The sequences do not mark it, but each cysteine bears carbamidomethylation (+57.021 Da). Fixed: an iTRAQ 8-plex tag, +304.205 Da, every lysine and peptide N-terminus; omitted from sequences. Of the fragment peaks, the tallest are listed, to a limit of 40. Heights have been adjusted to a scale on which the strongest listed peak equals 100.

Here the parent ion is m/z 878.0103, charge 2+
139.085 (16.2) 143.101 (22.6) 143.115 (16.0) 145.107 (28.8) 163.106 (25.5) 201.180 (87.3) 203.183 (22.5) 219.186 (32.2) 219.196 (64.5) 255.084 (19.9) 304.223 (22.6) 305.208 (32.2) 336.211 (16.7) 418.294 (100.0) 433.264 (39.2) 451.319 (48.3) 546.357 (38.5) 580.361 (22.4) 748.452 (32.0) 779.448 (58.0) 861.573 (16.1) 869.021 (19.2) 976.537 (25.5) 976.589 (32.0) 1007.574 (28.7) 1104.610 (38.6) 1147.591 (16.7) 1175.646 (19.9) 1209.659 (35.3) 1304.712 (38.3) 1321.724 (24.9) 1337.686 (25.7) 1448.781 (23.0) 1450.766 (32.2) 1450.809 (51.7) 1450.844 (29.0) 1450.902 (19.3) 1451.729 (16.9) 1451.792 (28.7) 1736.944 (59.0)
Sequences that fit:
#1 LQTTIDQAEK 99%
Modifications: only the fixed ones | Elemental formula: C62[13C]14H131N19[15N]2O25 | Calculated mass: 1754.0035 Da | Mass error: +1.4 ppm | Intensity explained: 35% | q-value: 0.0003 | Measured neutral mass: 1754.006 Da | Residues whose order the peaks leave open: I5-D6
Assigned peaks: 451.319 -> y1, 580.361 -> y2, 779.448 -> y4, 1007.574 -> y6, 1209.659 -> y8, 418.294 -> b1, 546.357 -> b2, 748.452 -> b4, 1104.610 -> b7, 1175.646 -> b8, 1304.712 -> b9

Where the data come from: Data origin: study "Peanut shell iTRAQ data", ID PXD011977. Source organism: Arachis hypogaea. Experimental condition: run type: fraction series; material: shell; extract: high-pH reversed-phase peptide fraction; itraq channels: mixed treatment conditions. Proteolysis was carried out with trypsin. What were the spectra measured on? TripleTOF 5600.